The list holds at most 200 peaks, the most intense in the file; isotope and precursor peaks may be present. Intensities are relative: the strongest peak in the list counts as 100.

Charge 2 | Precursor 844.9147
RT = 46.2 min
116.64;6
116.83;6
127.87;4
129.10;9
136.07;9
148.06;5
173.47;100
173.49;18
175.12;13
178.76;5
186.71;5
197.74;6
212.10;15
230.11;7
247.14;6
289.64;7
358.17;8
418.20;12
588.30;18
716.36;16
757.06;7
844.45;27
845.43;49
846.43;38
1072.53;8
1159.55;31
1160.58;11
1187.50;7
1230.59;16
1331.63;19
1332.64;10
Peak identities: 175.12: y1 +R | 418.20: y3 +NE | 588.30: y5 +GL | 716.36: y6 +Q | 1072.53: y9 +DQL | 1159.55: y10 +S | 1230.59: y11 +A | 1331.63: y12 +T | 230.11: b3 +ASA | 358.17: b4 +Q | 212.10: b3-18 | 1332.64: y12 iso1
Ranked matches: {"ASAQTASDQLQGLNER": "confident, 99%"}
Modified residues: none; Molecular formula: C67H113N23O28; Monoisotopic mass: 1687.8125 Da; Cleavages seen: 9 of 15; Residues whose order the peaks leave open: A1-A3, D8-L10, G12-L13, N14-E15

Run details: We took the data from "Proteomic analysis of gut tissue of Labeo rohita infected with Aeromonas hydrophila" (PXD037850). Biological source: Labeo rohita. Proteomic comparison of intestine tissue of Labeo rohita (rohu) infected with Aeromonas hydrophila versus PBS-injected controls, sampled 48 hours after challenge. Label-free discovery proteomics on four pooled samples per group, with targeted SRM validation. Sample conditions: material: intestine tissue; treatment: vehicle (PBS injection); time: 48 hours post infection. Peptides were generated by digestion with trypsin. Data were collected with HCD fragmentation on Orbitrap Fusion.